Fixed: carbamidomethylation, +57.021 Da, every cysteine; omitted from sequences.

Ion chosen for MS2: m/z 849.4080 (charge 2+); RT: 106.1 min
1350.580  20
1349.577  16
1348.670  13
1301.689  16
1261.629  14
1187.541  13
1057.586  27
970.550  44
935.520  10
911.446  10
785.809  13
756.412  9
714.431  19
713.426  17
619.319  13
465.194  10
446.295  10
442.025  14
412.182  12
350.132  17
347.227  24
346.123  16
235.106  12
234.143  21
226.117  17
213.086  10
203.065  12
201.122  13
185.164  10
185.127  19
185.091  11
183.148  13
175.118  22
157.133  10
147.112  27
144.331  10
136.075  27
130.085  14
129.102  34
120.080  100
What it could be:
- SDFSGM(+15.99)SPANELVLSK (prob. 0.99)
Mods: oxidation on M6; Formula: C72H116N18O27S; Explained intensity: 55%; Bonds covered: 9 of 15; Protein's organism: Sparus aurata
Matched peaks: 120.080 (Imm-F) | 970.550 (y9) | 129.102 (y1-H2O) | 147.112 (y1) | 1057.586 (y10) | 347.227 (y3) | 234.143 (y2) | 350.132 (b3) | 1261.629 (y12) | 130.085 (y1-NH3) | 1348.670 (y13) | 201.122 (internal LS) | 235.106 (internal FS) | 203.065 (b2) | 412.182 (internal PANE) | 185.091 (internal SP) | 446.295 (y4)

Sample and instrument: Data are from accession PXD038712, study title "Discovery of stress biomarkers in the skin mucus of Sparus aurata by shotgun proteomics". Origin (species): Sparus aurata. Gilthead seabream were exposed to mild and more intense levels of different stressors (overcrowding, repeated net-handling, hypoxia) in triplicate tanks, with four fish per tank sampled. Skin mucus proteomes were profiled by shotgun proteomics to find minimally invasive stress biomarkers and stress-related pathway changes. The sample: material: skin mucus; treatment: repeated net-handling. Peptides were produced with trypsin as the protease. Instrument for these spectra: Q Exactive.